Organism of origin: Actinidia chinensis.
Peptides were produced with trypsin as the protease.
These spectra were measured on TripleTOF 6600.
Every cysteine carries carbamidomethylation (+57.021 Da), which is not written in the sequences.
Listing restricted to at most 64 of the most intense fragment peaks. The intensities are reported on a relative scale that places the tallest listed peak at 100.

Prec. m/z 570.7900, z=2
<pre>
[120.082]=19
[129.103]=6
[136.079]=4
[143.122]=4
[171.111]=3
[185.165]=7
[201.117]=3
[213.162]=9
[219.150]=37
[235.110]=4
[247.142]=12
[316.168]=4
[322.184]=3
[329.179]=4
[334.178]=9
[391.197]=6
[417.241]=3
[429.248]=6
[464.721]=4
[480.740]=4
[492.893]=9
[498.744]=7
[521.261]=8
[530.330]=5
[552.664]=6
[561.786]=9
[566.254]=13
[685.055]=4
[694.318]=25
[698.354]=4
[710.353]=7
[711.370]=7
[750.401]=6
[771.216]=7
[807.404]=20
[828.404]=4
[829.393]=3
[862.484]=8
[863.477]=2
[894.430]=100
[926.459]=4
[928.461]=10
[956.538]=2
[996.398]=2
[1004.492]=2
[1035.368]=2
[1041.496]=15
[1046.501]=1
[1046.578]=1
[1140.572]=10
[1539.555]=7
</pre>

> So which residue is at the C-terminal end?
The residue is arginine (R).

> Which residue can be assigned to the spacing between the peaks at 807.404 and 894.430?
The gap comes to 87.026. The residue that fits is serine (S), residue mass 87.032.

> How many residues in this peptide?
Residue count: 9.

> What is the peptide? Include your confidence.
VFSLQDEFR (99%)

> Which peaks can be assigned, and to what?
322.184	y2
566.254	y4
694.318	y5
807.404	y6
894.430	y7
1041.496	y8
521.261	y8^2
247.142	b2
334.178	b3
316.168	b3-18
429.248	b4-18
219.150	a2
561.786	p-18^2
1140.572	p
329.179	internal-SLQ
120.082	F immonium

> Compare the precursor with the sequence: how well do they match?
Since the calculated m/z is 570.7878, the error works out to +3.8 ppm.

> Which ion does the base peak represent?
The peak at m/z 894.430 belongs to y7, i.e. the last 7 residues (SLQDEFR), charge 1+.